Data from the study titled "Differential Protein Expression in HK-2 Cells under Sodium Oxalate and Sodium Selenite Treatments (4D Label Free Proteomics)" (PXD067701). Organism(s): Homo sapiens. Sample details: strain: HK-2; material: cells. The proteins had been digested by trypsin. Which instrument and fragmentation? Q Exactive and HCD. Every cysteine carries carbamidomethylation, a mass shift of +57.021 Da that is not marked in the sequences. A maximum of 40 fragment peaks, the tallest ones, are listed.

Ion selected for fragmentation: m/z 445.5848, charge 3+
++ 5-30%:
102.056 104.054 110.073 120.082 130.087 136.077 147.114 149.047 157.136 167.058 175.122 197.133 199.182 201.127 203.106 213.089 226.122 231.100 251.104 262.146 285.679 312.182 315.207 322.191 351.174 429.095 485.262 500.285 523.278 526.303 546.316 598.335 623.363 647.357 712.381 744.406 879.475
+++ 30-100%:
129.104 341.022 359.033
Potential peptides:
1. AIHYINPPNPAK (prob. 0.99)
Mods: none; Formula: C62H95N17O16; Theoretical neutral mass: 1333.7143 Da; Error: +13.7 ppm; Bond coverage: 7 of 11; Protein: mRNA export factor RAE1 (RAE1, P78406); Position in protein: 241-252; Taxon: Homo sapiens; Observed mass: 1333.733 Da; Order taken from the database: A1-H3, P8-N9, P10-A11
Fragment assignments:
- 110.07: immonium H
- 129.10: y1-H2O
- 130.09: y1-NH3
- 136.08: immonium Y
- 147.11: y1
- 157.14: a2
- 201.13: y2-NH3
- 312.18: y6^2+
- 315.21: y3
- 322.19: b3
- 485.26: b4
- 526.30: y5
- 598.34: b5
- 623.36: y6
- 712.38: b6